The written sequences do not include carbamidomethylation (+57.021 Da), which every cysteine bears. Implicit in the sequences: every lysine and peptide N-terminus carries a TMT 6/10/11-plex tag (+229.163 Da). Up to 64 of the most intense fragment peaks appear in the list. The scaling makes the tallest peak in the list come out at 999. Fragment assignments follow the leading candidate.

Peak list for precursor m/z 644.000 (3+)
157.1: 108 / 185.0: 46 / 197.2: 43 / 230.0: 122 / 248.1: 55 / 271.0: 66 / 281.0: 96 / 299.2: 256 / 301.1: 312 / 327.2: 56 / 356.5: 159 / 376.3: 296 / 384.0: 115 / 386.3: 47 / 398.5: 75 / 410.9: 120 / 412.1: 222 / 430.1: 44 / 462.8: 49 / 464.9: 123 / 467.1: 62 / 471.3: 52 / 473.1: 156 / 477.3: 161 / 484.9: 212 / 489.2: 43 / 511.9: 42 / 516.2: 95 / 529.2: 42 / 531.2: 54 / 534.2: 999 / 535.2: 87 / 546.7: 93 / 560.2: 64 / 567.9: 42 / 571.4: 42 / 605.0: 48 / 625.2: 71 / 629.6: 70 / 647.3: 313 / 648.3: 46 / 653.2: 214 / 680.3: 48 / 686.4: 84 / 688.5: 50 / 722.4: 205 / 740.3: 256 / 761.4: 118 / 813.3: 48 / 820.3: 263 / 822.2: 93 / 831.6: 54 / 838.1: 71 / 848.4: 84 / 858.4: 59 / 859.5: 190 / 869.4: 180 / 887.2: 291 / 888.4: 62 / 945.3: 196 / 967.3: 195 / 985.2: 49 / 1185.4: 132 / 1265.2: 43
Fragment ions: 376.3 = y1 +K; 477.3 = y2 +T; 534.2 = y3 +G; 647.3 = y4 +L; 761.4 = y5 +N; 848.4 = y6 +S; 945.3 = y7 +P; 473.1 = y7++; 546.7 = y8++ +F; 301.1 = b1 +A; 985.2 = b6; 516.2 = y3-H2O; 653.2 = b4-H3PO4; 740.3 = b5-H3PO4; 820.3 = b5-H2O; 1185.4 = b9-H3PO4; 535.2 = y3 M+1; 648.3 = y4 M+1
Call: APS[Phospho]WSFPSNLGTK
How sure: probable
Could also be: none
Modified residues: phosphorylation on S3 | Share of listed intensity explained: 47% | Bond coverage: 9 of 12 | Protein: Diphthine methyltransferase (DPH7, Q9BTV6) | Taxon: Homo sapiens | Measured neutral mass: 1928.978 Da | Order not shown by the fragments: P2-S5

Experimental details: In terms of species, the sample is from Homo sapiens. Recorded for this sample: material: liver biopsy; clinical group: chronic hepatitis C virus infection; treatment: before and after direct-acting antiviral therapy mixed in TMT plex. Tandem mass spectra were obtained on Orbitrap Fusion. The fragment scans are low resolution (about ±0.5 m/z).